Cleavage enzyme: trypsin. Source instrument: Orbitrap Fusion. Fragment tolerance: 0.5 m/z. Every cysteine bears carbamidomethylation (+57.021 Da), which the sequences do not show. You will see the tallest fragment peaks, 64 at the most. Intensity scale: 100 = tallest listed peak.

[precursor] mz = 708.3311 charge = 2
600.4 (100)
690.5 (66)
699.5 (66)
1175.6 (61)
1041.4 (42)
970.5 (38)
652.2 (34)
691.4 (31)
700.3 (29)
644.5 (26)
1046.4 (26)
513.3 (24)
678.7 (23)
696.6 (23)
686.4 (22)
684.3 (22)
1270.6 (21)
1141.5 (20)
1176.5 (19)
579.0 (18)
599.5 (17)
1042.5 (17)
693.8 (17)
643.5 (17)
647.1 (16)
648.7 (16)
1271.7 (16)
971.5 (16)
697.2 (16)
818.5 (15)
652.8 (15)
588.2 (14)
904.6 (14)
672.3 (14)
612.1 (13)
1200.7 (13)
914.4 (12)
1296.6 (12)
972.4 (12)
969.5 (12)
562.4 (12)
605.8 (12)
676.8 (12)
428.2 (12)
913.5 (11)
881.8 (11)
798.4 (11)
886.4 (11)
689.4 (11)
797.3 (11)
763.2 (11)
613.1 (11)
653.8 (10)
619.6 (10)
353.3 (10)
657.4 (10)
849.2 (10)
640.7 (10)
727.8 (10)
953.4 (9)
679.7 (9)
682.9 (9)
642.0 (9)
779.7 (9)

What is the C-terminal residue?
Residue: lysine (K).

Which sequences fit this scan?
SESAAGDWVHTAGK
Confidence: very strong

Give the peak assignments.
m/z 513.3: y5+
m/z 798.4: y7+
m/z 913.5: y8+
m/z 970.5: y9+
m/z 1041.4: y10+
m/z 600.4: y12++
m/z 1141.5: b11+
m/z 953.4: y9-NH3+
m/z 428.2: b5-H2O+
m/z 699.5: precursor-H2O++
m/z 971.5: y9+ isotope
m/z 1042.5: y10+ isotope